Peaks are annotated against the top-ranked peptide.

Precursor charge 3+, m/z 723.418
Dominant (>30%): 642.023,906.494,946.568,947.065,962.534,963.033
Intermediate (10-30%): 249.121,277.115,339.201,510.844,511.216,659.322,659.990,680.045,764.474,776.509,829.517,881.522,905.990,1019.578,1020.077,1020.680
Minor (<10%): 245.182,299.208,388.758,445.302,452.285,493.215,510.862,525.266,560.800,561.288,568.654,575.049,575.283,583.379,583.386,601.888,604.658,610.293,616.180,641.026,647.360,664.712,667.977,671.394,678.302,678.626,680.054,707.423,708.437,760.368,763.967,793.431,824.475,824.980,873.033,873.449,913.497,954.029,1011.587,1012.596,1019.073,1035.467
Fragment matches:
y2 245.182
a2 249.121
b2 277.115
internal-PQL 339.201
internal-PQLI 452.285
b4-H2O 493.215
y9^2 510.844
b4 511.216
internal-PDPSK 525.266
y5 583.379
b14^2 793.431
y15^2 829.517
y16^2 873.033
b16^2 905.990
b16^2 M+1 906.494
y17^2 946.568
y17^2 M+1 947.065
b17-NH3^2 954.029
b17^2 962.534
b17^2 M+1 963.033
b18^2 1019.073
b18^2 M+1 1019.578
b18^2 M+2 1020.077
y9 1020.680
b9 1035.467
Putative peptide: FEFSPDPSKIPIKVPQLIL
Conf.: 99%
Alternatives: -
Monoisotopic mass: 2167.2293 Da
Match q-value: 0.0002
Protein's organism: Mus musculus
Measured neutral mass: 2167.232 Da
Order taken from the database: F1-E2, P5-K9, P11-V14, P15-Q16

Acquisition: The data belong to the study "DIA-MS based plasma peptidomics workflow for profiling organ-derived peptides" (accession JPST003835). Derived from Mus musculus. The sample: material: kidney; extract: endogenous peptide extract. Digestion: none; peptides measured without protease treatment. Data acquired on timsTOF HT.